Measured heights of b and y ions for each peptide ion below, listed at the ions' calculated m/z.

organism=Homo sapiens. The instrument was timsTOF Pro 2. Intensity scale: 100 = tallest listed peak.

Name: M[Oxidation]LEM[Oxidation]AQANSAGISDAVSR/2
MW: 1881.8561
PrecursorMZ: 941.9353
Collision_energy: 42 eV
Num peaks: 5
537.205 48 b4
804.421 77 y8
807.338 100 b7
1249.555 76 b12
1275.629 91 y13

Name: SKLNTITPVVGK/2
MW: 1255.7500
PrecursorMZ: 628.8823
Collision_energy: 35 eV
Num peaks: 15
204.134 52 y2
303.203 54 y3
329.218 75 b3
443.261 15 b4
499.324 93 y5
544.309 49 b5
600.372 79 y6
713.456 59 y7
758.441 70 b7
814.503 100 y8
855.493 34 b8
928.546 60 y9
954.562 45 b9
1041.630 30 y10
1053.630 45 b10

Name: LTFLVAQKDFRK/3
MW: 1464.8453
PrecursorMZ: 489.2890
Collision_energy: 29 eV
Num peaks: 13
446.754 100 y7^2
450.282 37 y3
451.279 45 b8^2
475.292 64 b4
496.288 32 y8^2
552.830 70 y9^2
565.309 46 y4
626.364 44 y10^2
676.888 54 y11^2
693.404 41 y5
821.463 33 y6
892.500 66 y7
991.568 44 y8

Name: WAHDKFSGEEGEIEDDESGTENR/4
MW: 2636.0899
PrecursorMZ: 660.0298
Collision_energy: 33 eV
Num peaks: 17
395.183 60 b3
418.204 37 y3
519.252 44 y4
529.738 14 b9^2
576.274 81 y5
622.770 33 b11^2
638.305 30 b5
663.306 71 y6
687.292 48 b12^2
743.833 62 b13^2
785.373 60 b6
792.348 19 y7
808.355 48 b14^2
865.868 51 b15^2
907.375 29 y8
923.382 24 b16^2
1022.402 100 y9